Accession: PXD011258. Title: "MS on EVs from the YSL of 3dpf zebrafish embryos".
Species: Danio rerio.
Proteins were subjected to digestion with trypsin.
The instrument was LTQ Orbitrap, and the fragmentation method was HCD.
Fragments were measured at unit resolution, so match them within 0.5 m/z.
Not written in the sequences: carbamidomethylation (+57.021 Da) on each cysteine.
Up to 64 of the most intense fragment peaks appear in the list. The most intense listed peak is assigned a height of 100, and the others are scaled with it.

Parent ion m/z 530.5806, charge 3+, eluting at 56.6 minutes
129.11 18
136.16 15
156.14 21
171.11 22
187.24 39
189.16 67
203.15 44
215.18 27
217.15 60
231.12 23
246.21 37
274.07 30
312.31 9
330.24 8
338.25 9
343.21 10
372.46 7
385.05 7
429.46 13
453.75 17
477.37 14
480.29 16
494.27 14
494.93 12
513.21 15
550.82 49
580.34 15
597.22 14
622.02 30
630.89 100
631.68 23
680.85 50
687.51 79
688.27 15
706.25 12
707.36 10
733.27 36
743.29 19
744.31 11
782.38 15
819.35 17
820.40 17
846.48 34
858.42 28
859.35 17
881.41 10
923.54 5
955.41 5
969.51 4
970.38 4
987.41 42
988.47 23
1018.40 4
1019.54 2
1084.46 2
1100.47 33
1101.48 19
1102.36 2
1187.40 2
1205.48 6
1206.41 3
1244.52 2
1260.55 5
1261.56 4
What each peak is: 136.16 imm Y, 189.16 a(2), 217.15 b(2), 330.24 b(3), 338.25 y(2), 494.27 y(7)(2+), 550.82 y(8)(2+), 580.34 y(4), 630.89 y(9)(2+), 687.51 y(10)(2+), 743.29 y(5), 744.31 y(5) iso1, 858.42 y(6), 859.35 y(6) iso1, 987.41 y(7), 988.47 y(7) iso1, 1100.47 y(8), 1101.48 y(8) iso1, 1260.55 y(9), 1261.56 y(9) iso1
Possible identities:
  SELCLEDYNKYR - 99%
Molecular formula: C68H104N18O24S; Calculated monoisotopic mass: 1588.7192 Da; Error: +0.5 ppm; Share of listed intensity explained: 47%; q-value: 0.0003; Protein match: Myosin-9a isoform X1 (myh9a, A0A8M2BD16); Location: 295-306; Organism: Danio rerio; Measured neutral mass: 1588.720 Da; Order taken from the database: S1-E2, N9-K10, Y11-R12